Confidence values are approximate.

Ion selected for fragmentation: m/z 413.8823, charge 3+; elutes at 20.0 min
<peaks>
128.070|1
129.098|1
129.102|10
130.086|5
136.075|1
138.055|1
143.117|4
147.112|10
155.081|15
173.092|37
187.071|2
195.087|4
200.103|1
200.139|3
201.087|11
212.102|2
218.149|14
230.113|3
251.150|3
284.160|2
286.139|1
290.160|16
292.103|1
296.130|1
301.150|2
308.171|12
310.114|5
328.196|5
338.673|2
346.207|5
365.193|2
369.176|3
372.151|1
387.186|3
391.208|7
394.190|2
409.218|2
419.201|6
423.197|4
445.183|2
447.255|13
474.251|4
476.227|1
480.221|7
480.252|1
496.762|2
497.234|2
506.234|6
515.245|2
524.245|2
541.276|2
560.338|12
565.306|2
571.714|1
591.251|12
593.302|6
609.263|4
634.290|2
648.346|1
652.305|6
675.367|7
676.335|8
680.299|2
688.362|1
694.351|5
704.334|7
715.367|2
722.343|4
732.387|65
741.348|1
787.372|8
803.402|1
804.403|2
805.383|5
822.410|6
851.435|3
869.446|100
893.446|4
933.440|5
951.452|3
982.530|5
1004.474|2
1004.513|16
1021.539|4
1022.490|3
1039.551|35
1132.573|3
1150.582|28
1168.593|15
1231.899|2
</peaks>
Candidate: AEGLHGDITQAK
Match confidence: 99%
Elemental formula: C52H86N16O19; Intensity explained: 69%; Bond coverage: 11 of 11; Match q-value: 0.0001; From protein: DEAD-box ATP-dependent RNA helicase CshA (cshA, Q99SH6); Precursor neutral mass: 1238.625 Da
Explained peaks:
129.102	y1-H2O
130.086	y1-NH3
147.112	y1
173.092	a2
187.071	internal EG
195.087	internal HG
200.103	internal QA
200.139	y2-H2O
201.087	b2
218.149	y2
230.113	a3
251.150	internal LH
286.139	internal GDI
301.150	internal TQA
308.171	internal GLH
310.114	internal HGD
328.196	y3-H2O
346.207	y3
365.193	internal GLHG
387.186	internal GDIT
423.197	internal LHGD
447.255	y4
560.338	y5
652.305	a7
675.367	y6
680.299	b7
715.367	y7-NH3
732.387	y7
851.435	y8-H2O
869.446	y8
982.530	y9
1004.474	b10-H2O
1021.539	y10-H2O
1022.490	b10
1039.551	y10
1150.582	y11-H2O
1168.593	y11

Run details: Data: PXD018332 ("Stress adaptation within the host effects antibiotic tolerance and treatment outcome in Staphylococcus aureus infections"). The sample under study is from Staphylococcus aureus. The study asks how host-mediated stress (acidic pH, neutrophils, murine abscesses) and antibiotic treatment promote antibiotic-tolerant persisters in Staphylococcus aureus. Proteomics of insoluble protein fractions was used to link protein aggregation with dormancy and regrowth. Insoluble protein fraction digested with trypsin by microwave-assisted digestion (60°C, 30 min), dried, dissolved in 0.1% formic acid; nanoAcquity UPLC coupled to Q Exactive, HCD fragmentation. The sample: extract: insoluble protein fraction, trypsin digest. The digest was prepared with trypsin. Instrument = Q Exactive.